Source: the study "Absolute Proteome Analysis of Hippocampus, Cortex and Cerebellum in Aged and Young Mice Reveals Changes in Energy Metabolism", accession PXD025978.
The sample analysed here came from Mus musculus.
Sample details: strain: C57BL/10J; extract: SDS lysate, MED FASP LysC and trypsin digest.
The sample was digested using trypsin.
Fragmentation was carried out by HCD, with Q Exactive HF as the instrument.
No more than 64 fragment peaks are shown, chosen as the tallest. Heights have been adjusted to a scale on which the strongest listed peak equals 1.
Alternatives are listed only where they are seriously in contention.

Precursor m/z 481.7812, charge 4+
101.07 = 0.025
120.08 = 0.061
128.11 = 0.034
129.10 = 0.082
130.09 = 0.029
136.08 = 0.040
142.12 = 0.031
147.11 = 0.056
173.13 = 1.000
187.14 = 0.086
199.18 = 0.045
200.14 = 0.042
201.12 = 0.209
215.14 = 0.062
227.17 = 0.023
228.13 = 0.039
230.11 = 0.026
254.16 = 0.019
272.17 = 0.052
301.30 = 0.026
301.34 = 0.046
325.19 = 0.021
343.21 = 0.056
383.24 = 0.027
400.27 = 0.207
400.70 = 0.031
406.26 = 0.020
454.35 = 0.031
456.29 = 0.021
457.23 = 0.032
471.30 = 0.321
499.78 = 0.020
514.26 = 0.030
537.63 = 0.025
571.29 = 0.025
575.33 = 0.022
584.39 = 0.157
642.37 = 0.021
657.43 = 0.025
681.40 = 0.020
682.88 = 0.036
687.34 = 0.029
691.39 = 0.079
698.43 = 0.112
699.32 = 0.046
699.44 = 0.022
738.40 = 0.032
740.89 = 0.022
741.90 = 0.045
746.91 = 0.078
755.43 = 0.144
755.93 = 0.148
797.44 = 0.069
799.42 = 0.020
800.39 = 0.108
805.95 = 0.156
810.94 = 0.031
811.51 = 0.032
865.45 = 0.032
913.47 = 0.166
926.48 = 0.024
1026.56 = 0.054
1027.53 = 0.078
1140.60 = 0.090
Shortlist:
1) SLLTQVRAEDLNIAPRK, probability 0.99
Modified residues: none | Formula: C83H146N26O26 | Theoretical neutral mass: 1923.0902 Da | Intensity explained: 71% | Organism: Mus musculus | Order taken from the database: S1-L2, V6-E9, P15-R16
Peak assignments: [(101.07, "Q immonium"), (129.10, "y1-H2O"), (130.09, "y1-NH3"), (147.11, "y1"), (173.13, "a2"), (187.14, "int LT-CO"), (199.18, "int LL-CO"), (200.14, "int QV-CO"), (201.12, "b2"), (215.14, "int LT"), (227.17, "int LL"), (228.13, "int QV"), (230.11, "int TQ"), (254.16, "int PR"), (383.24, "y3-NH3"), (400.27, "y3"), (406.26, "y7^2"), (471.30, "y4"), (499.78, "b9^2"), (537.63, "y14^3"), (575.33, "y15^3"), (584.39, "y5"), (681.40, "y6-NH3"), (682.88, "y12-NH3^2"), (691.39, "y12^2"), (698.43, "y6"), (746.91, "y13-NH3^2"), (755.43, "y13^2"), (755.93, "y13^2+i"), (797.44, "y14-NH3^2"), (805.95, "y14^2"), (811.51, "y7")]